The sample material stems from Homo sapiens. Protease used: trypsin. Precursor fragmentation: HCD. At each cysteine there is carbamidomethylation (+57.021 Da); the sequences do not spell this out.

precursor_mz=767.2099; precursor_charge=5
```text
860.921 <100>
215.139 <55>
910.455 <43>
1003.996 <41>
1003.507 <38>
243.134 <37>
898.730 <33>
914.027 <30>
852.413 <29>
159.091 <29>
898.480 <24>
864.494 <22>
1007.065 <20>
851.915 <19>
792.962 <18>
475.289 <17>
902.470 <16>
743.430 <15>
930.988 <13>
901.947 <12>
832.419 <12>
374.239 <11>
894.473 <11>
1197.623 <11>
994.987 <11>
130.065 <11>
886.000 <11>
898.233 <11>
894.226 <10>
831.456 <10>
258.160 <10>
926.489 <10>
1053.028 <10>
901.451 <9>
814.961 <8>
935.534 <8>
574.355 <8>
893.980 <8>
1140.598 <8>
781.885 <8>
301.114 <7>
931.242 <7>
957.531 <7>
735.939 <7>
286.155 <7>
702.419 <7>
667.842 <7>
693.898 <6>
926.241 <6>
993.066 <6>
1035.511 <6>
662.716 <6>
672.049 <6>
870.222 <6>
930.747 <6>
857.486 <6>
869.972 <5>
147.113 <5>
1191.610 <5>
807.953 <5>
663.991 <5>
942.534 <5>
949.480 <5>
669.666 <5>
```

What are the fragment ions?
147.113 y1; 374.239 y4; 475.289 y5; 574.355 y6; 702.419 y7; 831.456 y8; 1140.598 y11; 1197.623 y12; 667.842 y13²⁺; 781.885 y15²⁺; 860.921 y17²⁺; 910.455 y18²⁺; 1053.028 y20²⁺; 243.134 b2; 1035.511 b9; 1191.610 b10; 814.961 b14²⁺; 864.494 b15²⁺; 914.027 b16²⁺; 1007.065 b17²⁺; 851.915 y17-H2O²⁺; 852.413 y17-NH3²⁺; 901.451 y18-H2O²⁺; 901.947 y18-NH3²⁺; 994.987 y19-NH3²⁺; 215.139 a2; 258.160 int(VW-CO); 286.155 int(VW); 301.114 int(ENG); 159.091 imm W

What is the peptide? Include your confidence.
LENGELEHIRPKIVVVWVGTNNHGHTAEQVTGGIK
Conf.: firm

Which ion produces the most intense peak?
Peak m/z 860.921 -> y17²⁺: the last 17 residues (GTNNHGHTAEQVTGGIK), charge 2+.

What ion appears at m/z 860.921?
m/z 860.921, ion y17²⁺, the last 17 residues (GTNNHGHTAEQVTGGIK), charge 2+.

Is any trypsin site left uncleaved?
Yes; the enzyme missed 1, after K12.

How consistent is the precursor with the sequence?
Calc. m/z 767.2109, error -1.3 ppm.